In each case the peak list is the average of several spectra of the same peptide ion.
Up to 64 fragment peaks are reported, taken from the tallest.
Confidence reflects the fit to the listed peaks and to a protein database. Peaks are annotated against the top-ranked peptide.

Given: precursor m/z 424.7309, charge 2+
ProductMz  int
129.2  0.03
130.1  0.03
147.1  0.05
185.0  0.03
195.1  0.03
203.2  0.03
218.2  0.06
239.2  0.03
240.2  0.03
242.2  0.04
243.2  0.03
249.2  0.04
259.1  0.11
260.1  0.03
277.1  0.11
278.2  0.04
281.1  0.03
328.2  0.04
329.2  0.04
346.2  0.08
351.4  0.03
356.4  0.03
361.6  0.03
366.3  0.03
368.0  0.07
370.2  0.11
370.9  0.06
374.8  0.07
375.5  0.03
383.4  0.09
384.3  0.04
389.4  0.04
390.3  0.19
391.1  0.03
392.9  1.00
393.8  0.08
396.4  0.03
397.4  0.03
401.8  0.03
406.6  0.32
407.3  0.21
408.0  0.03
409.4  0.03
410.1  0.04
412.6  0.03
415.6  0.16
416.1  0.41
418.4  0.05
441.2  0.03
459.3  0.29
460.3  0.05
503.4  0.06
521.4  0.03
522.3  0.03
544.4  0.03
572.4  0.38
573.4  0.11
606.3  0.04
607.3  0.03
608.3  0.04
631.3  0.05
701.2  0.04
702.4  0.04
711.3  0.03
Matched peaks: 147.1 [y(1)+], 218.2 [y(2)+], 346.2 [y(3)+], 459.3 [y(4)+], 572.4 [y(5)+], 277.1 [b(2)+], 390.3 [b(3)+], 631.3 [b(5)+], 702.4 [b(6)+], 328.2 [y(3)-H2O+], 259.1 [b(2)-H2O+], 249.2 [a(2)+], 416.1 [prec-H2O++], 391.1 [b(3)+ iso1], 460.3 [y(4)+ iso1], 573.4 [y(5)+ iso1]
Top hit: M[Oxidation]ELLQAK
Estimated confidence: 0.99
Molecular formula: C36H65N9O12S; Calculated monoisotopic mass: 847.4473 Da; Explained intensity: 37%; From protein: rRNA-processing protein cgr1 (cgr1, Q9UTJ4); Position in protein: 83-89; Stretches of unproven order: M1-E2

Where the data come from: Origin (species): Schizosaccharomyces pombe. The peptide ions were fragmented by CID. Fragment tolerance: 0.5 m/z.